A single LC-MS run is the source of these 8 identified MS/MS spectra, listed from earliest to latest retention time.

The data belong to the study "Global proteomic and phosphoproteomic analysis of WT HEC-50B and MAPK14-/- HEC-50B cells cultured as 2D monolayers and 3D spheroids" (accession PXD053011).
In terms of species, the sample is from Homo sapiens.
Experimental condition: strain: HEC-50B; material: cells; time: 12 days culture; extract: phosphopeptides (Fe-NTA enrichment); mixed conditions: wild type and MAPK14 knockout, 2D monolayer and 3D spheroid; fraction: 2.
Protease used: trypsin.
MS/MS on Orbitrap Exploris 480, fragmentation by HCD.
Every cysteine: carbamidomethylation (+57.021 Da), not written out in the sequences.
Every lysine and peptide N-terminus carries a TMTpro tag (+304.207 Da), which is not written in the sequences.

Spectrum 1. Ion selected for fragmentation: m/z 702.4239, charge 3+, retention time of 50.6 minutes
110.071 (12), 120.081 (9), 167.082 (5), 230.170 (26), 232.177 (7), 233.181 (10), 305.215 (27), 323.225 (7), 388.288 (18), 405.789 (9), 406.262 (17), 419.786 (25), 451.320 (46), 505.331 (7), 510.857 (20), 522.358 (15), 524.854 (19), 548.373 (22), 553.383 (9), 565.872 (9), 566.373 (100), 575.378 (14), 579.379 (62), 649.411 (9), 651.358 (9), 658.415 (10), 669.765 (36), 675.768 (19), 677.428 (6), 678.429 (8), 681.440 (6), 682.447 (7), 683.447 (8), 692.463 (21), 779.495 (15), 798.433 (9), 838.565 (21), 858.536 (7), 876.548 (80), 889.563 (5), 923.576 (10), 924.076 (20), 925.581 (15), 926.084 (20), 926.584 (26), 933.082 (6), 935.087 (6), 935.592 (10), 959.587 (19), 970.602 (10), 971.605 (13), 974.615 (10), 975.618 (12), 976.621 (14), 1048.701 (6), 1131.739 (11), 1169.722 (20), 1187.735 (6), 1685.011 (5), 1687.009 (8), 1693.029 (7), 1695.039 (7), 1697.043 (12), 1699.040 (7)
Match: TKPLT(ph)PSIGAK
Assignment confidence: confident, 99%
Other contenders: none
Mass error: +0.9 ppm; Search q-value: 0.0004; Protein's organism: Homo sapiens; Neutral mass: 2104.250 Da
Fragment annotation: 566.373: b5-H3PO4++ | 876.548: y6+ | 579.379: y3+ | 451.320: y1+ | 669.765: precursor-H3PO4+++ | 305.215: whole tag | 419.786: b2++ | 692.463: y4+ | 838.565: b2+ | 1169.722: y9-H3PO4+ | 959.587: y7-H3PO4+ | 524.854: b4++ | 406.262: b1+ | 522.358: y2+ | 779.495: y5+ | 1131.739: b5-H3PO4+ | 658.415: b7-H3PO4++ | 858.536: y6-H2O+ | 505.331: y2-NH3+ | 1048.701: b4+

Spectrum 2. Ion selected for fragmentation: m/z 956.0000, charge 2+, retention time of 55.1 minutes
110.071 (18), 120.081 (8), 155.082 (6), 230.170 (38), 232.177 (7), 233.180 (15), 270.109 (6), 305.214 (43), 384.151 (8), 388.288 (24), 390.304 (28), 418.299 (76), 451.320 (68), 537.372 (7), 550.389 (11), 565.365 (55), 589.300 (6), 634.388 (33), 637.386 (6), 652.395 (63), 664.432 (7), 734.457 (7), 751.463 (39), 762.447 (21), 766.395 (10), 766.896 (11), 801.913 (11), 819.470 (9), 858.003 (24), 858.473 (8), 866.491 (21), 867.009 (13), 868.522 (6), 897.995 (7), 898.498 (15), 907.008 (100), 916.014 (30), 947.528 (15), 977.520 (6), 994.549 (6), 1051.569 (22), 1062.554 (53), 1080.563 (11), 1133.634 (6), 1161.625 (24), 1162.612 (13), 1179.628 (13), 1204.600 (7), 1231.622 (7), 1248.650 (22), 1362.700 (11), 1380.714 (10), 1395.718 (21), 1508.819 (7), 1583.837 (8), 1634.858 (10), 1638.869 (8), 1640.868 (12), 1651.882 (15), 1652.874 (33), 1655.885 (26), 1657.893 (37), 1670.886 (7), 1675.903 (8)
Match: LFS(ph)QGQDVSNK
Assignment confidence: confident, 99%
Other contenders: none
Mass error: +3.1 ppm; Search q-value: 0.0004; Protein's organism: Homo sapiens; Neutral mass: 1909.985 Da
Fragment annotation: 907.008: precursor-H3PO4++ | 418.299: b1+ | 451.320: y1+ | 652.395: y3+ | 565.365: b2+ | 1062.554: b7-H3PO4+ | 305.214: whole tag | 751.463: y4+ | 634.388: b3-H3PO4+ | 390.304: a1+ | 1161.625: b8-H3PO4+ | 1051.569: y7+ | 1248.650: b9-H3PO4+ | 1395.718: y10-H3PO4+ | 866.491: y5+ | 762.447: b4-H3PO4+ | 947.528: b6-H3PO4+ | 1179.628: y8+ | 1162.612: y8-NH3+ | 1362.700: b10-H3PO4+ | 819.470: b5-H3PO4+ | 120.081: immonium F | 537.372: a2+ | 994.549: y6+ | 977.520: y6-NH3+

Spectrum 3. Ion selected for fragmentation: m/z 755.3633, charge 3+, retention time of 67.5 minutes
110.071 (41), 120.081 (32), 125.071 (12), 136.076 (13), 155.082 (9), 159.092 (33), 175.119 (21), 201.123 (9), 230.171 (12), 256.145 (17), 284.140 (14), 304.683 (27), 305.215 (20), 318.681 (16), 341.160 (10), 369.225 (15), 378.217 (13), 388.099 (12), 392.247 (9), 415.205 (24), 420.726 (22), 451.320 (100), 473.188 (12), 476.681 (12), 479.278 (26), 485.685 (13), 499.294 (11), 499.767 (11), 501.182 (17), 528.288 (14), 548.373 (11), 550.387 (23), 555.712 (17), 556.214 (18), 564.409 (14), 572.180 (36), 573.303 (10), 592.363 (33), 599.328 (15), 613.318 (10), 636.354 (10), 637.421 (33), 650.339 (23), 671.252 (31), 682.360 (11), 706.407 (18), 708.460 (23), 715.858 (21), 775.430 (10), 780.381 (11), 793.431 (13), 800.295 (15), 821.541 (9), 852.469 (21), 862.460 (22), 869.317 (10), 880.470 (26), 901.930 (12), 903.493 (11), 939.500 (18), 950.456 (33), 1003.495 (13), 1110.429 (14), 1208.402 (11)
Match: SSLNSSPWSGLM(ox)ALGNS(ph)R
Assignment confidence: confident, 99%
Other contenders: none
Mass error: +2.3 ppm; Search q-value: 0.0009; Protein's organism: Homo sapiens; Neutral mass: 2263.068 Da
Fragment annotation: 592.363: b3+ | 159.092: immonium W | 479.278: b2+ | 880.470: b6+ | 415.205: y4-H3PO4+ | 862.460: b6-H2O+ | 175.119: y1+ | 852.469: a6+ | 305.215: whole tag | 706.407: b4+ | 599.328: y6-H3PO4+ | 528.288: y5-H3PO4+ | 793.431: b5+ | 1003.495: y10-H3PO4+ | 775.430: b5-H2O+ | 392.247: b1+

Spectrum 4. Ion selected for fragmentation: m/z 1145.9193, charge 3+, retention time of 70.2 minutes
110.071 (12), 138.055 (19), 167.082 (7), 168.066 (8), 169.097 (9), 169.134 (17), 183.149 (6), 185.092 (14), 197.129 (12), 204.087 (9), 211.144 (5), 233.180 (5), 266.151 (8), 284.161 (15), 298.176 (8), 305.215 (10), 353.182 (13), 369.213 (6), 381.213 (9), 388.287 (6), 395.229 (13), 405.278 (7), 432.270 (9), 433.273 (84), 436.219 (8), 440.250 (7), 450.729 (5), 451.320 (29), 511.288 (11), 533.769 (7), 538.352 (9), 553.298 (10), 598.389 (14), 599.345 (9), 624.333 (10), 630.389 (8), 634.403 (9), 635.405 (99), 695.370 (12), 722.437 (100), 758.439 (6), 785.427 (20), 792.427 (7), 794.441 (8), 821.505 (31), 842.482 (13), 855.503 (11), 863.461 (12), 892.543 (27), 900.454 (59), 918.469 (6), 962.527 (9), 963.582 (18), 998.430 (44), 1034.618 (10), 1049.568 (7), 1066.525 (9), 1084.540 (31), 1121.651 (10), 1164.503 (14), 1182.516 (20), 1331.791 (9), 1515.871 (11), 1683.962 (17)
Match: QPS(ph)WDPSPVSSTVPAPSPLSAAAVSPSK
Assignment confidence: probable, 90%
Other contenders: none
Mass error: -7.5 ppm; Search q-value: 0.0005; Protein's organism: Homo sapiens; Neutral mass: 3434.736 Da
Fragment annotation: 722.437: y4+ | 635.405: y3+ | 433.273: b1+ | 900.454: b5-H3PO4+ | 998.430: b5+ | 821.505: y5+ | 1084.540: b7-H3PO4+ | 451.320: y1+ | 892.543: y6+ | 1182.516: b7+ | 785.427: b4-H3PO4+ | 963.582: y7+ | 1683.962: y15+ | 169.134: internal PV-CO | 284.161: internal SPV | 1164.503: b7-H2O+ | 185.092: internal PS | 395.229: internal PSPL | 353.182: internal PAPS | 842.482: y15++ | 197.129: internal PV | 511.288: internal PLSAAA | 1515.871: y13+ | 553.298: internal PSPLSA | 1034.618: y8+ | 305.215: whole tag | 1121.651: y9+ | 1331.791: y11+ | 538.352: y2+ | 169.097: internal PA | 381.213: internal PSPV | 599.345: b3-H3PO4+ | 266.151: internal PAP | 298.176: internal TVP | 440.250: internal PLSAA | 167.082: internal PS-H2O | 405.278: a1+ | 369.213: internal TVPA | 758.439: y13++ | 183.149: internal PL-CO | 211.144: internal PL

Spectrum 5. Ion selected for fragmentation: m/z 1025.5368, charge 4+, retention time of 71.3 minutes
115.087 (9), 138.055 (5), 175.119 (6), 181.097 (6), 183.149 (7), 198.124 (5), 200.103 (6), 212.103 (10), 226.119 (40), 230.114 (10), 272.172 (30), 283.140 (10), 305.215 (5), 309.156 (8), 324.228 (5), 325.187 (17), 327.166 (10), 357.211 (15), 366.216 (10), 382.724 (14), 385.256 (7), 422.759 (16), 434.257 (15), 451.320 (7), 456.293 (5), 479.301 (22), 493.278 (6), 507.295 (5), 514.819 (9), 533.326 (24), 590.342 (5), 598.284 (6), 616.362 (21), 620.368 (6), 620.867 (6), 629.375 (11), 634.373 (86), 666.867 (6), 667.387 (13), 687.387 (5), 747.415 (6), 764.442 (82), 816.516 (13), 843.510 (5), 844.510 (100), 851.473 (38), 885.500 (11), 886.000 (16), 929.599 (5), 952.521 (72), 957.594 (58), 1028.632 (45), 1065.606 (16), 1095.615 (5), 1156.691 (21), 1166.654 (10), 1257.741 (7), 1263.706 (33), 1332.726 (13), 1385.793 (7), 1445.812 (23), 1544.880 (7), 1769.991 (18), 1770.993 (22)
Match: EVTPILAQTQSSGPQTSTTPQVLS(ph)PTITSPPNALPR
Assignment confidence: confident, 99%
Other contenders: none
Mass error: -0.7 ppm; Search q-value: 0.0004; Protein's organism: Homo sapiens; Neutral mass: 4098.118 Da
Fragment annotation: 844.510: b5+ | 634.373: b3+ | 764.442: y7+ | 952.521: y9+ | 957.594: b6+ | 1028.632: b7+ | 226.119: internal PQ | 851.473: y8+ | 1263.706: y12+ | 272.172: y2+ | 533.326: b2+ | 1445.812: y14-H3PO4+ | 1770.993: y17-H3PO4+ 13C | 616.362: b3-H2O+ | 1156.691: b8+ | 1769.991: y17-H3PO4+ | 325.187: internal PQV | 886.000: y17-H3PO4++ 13C | 1065.606: y10+ | 434.257: b1+ | 382.724: y7++ | 667.387: y6+ | 816.516: a5+ | 1332.726: y13-H3PO4+ | 885.500: y17-H3PO4++ | 212.103: internal PN | 230.114: internal QT | 327.166: internal PQT | 283.140: internal GPQ | 1166.654: y11+ | 309.156: internal PPN | 1257.741: b9+ | 1544.880: y15-H3PO4+ | 1385.793: b10+ | 385.256: y3+ | 493.278: internal PPNAL | 200.103: internal AQ | 747.415: y7-NH3+ | 175.119: y1+ | 666.867: y13-H3PO4++ | 305.215: whole tag | 929.599: a6+ | 324.228: internal PIL | 198.124: internal PQ-CO | 456.293: y4+

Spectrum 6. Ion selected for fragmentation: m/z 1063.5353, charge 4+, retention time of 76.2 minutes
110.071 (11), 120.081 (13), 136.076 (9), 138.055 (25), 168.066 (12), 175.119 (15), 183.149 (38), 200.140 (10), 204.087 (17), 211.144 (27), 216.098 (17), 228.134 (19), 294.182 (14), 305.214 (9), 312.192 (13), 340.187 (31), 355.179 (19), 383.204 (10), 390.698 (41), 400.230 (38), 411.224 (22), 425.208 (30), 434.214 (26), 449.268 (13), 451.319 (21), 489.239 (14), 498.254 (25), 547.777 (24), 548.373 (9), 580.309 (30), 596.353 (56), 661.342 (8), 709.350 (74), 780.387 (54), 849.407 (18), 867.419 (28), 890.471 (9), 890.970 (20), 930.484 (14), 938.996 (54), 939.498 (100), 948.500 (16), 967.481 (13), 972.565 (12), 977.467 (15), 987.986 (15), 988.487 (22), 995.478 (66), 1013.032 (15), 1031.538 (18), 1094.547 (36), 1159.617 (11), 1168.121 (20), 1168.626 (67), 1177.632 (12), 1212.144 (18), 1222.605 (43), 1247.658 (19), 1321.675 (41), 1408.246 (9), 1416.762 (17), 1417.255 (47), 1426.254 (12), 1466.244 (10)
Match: GSMEASQVQVPLEASPITFPPPCAPERPPIS(ph)PVPGAR
Assignment confidence: probable, 90%
Other contenders: none
Mass error: -2.6 ppm; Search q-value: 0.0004; Neutral mass: 4250.112 Da
Fragment annotation: 939.498: y18-H3PO4++ 13C | 709.350: b4+ | 995.478: b7+ | 596.353: y6+ | 938.996: y18-H3PO4++ | 780.387: b5+ | 1222.605: b9+ | 1321.675: b10+ | 400.230: y4+ | 183.149: internal PL-CO | 1094.547: b8+ | 340.187: internal PLE | 580.309: b3+ | 867.419: b6+ | 211.144: internal PL | 498.254: internal PLEAS | 411.224: internal PLEA | 988.487: y18++ 13C | 1168.121: y22-H3PO4++ | 228.134: internal QV | 849.407: b6-H2O+ | 216.098: internal SQ | 175.119: y1+ | 977.467: b7-H2O+ | 987.986: y18++ | 294.182: internal PVP | 120.081: immonium F | 449.268: b2+ | 312.192: internal PIT | 967.481: a7+ | 972.565: y10-H3PO4+ | 200.140: internal QV-CO | 383.204: y4-NH3+ | 890.471: y17-H3PO4++ | 305.214: whole tag

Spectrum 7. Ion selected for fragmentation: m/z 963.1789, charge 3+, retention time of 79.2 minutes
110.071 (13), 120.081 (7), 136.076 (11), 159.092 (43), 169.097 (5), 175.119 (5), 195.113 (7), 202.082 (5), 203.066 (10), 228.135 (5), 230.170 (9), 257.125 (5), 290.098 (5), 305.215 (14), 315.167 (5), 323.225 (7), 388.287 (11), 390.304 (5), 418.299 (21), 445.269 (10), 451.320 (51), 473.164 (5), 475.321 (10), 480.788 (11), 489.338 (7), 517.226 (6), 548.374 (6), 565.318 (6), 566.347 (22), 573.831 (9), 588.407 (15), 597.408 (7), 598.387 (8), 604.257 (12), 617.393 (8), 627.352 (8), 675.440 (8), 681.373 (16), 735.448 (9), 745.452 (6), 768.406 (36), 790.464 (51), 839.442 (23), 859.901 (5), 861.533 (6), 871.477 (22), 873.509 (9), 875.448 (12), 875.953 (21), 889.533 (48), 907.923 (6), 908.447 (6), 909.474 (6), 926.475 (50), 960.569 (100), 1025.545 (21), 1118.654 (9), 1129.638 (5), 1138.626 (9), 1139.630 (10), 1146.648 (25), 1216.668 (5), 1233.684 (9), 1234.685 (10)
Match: LGISDVAWSSDSNLLVSASDDK
Assignment confidence: confident, 99%
Other contenders: none
Mass error: +1.4 ppm; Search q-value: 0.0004; Protein's organism: Homo sapiens; Neutral mass: 2886.515 Da
Fragment annotation: 960.569: b7+ | 451.320: y1+ | 790.464: b5+ | 926.475: y6+ | 889.533: b6+ | 159.092: immonium W | 768.406: y4+ | 1146.648: b8+ | 839.442: y5+ | 566.347: y2+ | 418.299: b1+ | 1025.545: y7+ | 681.373: y3+ | 588.407: b3+ | 305.215: whole tag | 475.321: b2+ | 1234.685: y9-NH3+ | 203.066: internal SD | 1139.630: y8+ 13C | 1233.684: b9+ | 1138.626: y8+ | 1118.654: a8+ | 675.440: b4+ | 861.533: a6+ | 390.304: a1+ | 228.135: internal NL | 202.082: internal SN | 290.098: internal SSD | 315.167: internal SNL

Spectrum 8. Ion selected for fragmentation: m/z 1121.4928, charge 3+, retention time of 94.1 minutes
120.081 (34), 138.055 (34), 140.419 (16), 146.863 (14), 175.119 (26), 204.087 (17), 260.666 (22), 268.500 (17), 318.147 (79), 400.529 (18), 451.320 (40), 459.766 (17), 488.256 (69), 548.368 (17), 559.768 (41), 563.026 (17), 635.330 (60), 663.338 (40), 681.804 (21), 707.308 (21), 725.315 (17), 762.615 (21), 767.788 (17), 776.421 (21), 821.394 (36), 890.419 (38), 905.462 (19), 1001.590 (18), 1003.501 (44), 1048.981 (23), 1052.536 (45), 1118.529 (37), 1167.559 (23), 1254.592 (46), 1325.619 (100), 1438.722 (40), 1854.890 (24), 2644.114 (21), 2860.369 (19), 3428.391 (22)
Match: ASGDGES(ph)LDEDSEFTLASDFEIGHFFR
Assignment confidence: confident, 99%
Other contenders: none
Mass error: -1.8 ppm; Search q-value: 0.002; Protein's organism: Homo sapiens; Neutral mass: 3361.457 Da
Fragment annotation: 1325.619: y11+ | 635.330: b4+ | 1254.592: y10+ | 1052.536: y8+ | 1003.501: b8-H3PO4+ | 1438.722: y12+ | 663.338: y5+ | 890.419: b7-H3PO4+ | 1118.529: b9-H3PO4+ | 821.394: b6+ | 120.081: immonium F | 175.119: y1+ | 1167.559: y9+ | 776.421: y6+ | 905.462: y7+